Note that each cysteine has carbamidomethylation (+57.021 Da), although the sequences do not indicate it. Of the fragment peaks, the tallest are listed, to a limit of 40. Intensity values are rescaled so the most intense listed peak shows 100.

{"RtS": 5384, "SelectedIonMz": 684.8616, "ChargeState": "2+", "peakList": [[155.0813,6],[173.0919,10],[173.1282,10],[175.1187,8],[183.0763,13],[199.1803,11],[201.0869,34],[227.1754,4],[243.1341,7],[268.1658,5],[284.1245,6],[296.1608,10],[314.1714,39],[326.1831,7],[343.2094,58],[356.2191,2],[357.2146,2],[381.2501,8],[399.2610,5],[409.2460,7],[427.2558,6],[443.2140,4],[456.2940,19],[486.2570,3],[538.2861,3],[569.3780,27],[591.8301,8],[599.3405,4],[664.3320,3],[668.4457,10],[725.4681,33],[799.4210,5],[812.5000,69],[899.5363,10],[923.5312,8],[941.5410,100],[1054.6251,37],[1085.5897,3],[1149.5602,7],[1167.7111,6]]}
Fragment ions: y8 = 899.5363; y10 +GE = 1085.5897; y11^2 +P = 591.8301; b3 +GEP = 284.1245
Candidates, best first:
* GEPGEPLWLGSVK | 90%
Mods: none
Molecular formula: C63H97N15O19
Error: +0.1 ppm
Intensity explained: 4%
Bonds covered: 3 of 12
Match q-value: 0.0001
Protein: Mycoketide-CoA synthase (pks12, I6XD69)
Measured neutral mass: 1367.709 Da
Likely co-fragmented peptide: EALIESGVLIPAR (2+), giving y1 = 175.1187; b2 = 201.0869; b3 = 314.1714; y3 = 343.2094; b4 = 427.2558; y4 = 456.2940; y5 = 569.3780; y6 = 668.4457; y7 = 725.4681; b8 = 799.4210; y8 = 812.5000; y9 = 941.5410; y10 = 1054.6251; y11 = 1167.7111

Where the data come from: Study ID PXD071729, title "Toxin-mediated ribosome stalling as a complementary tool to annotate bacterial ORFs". The sample was prepared from Mycobacterium tuberculosis H37Rv. Proteolytic enzyme: trypsin. Instrument used: Orbitrap Eclipse.